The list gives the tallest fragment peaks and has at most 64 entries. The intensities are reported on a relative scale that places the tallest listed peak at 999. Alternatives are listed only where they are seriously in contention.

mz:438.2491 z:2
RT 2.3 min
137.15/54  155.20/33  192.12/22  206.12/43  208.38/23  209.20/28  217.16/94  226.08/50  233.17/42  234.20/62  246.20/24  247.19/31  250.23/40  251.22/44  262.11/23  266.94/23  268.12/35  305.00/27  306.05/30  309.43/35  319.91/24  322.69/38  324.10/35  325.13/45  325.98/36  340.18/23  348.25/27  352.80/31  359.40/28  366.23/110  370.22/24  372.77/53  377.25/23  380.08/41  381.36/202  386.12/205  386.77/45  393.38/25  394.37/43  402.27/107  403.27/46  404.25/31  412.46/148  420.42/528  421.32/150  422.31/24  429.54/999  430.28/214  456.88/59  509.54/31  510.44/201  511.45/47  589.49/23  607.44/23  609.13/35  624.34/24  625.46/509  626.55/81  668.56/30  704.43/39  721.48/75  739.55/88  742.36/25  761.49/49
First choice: NK(+8)DGINAK(+8)
P(correct): 0.99
Next best: none
Modifications: a heavy SILAC label on K2 and a heavy SILAC label on K8 | Elemental formula: C23[13C]12H62N8[15N]4O13 | Calculated mass: 874.4843 Da | Explained intensity: 49% | Bonds covered: 5 of 7 | Taxon: Staphylococcus aureus | Measured neutral mass: 874.484 Da
Assignments:
  155.20 y1
  340.18 y3
  510.44 y5
  625.46 y6
  761.49 y7
  381.36 y7^2
  251.22 b2
  366.23 b3
  721.48 b7
  137.15 y1-18
  209.20 y2-17
  607.44 y6-18
  233.17 b2-18
  234.20 b2-17
  348.25 b3-18
  704.43 b7-17
  429.54 precursor-18^2
  511.45 y5 iso1
  626.55 y6 iso1

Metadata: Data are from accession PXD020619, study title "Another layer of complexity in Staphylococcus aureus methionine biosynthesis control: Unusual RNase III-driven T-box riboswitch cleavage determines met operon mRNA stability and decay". The material is from Staphylococcus aureus subsp. aureus str. Newman. Digest: trypsin. The fragments were produced by CID. The fragment scans are low resolution (about ±0.5 m/z).